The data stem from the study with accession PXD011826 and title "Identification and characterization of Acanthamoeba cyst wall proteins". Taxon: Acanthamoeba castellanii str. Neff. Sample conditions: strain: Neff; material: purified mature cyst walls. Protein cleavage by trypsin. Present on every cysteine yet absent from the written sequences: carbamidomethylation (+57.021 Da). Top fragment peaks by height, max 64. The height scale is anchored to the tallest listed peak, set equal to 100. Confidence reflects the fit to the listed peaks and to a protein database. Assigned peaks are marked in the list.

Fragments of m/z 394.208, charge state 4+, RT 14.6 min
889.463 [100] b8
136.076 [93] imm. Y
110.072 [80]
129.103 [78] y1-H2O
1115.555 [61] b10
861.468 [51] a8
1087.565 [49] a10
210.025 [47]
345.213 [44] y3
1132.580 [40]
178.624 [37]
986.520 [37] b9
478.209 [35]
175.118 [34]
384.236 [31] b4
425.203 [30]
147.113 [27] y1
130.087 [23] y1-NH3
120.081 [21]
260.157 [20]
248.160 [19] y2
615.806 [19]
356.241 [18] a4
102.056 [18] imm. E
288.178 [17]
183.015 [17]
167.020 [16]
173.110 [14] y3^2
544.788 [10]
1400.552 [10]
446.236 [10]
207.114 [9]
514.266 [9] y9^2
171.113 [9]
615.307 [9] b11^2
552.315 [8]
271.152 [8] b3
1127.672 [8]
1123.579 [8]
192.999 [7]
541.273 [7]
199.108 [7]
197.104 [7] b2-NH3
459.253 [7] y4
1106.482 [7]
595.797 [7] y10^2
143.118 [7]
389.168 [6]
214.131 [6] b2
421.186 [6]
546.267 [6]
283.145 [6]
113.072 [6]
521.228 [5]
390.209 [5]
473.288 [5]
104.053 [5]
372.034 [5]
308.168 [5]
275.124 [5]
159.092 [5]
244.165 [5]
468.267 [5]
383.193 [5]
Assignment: GRGIYGREPENPTK (near certain)
Modified residues: none
Cleavages seen: 10 of 13
Protein match: Ribosomal protein L22, putative (ACA1_267880, L8H2L6)
Position in protein: 2-15
Species: Acanthamoeba castellanii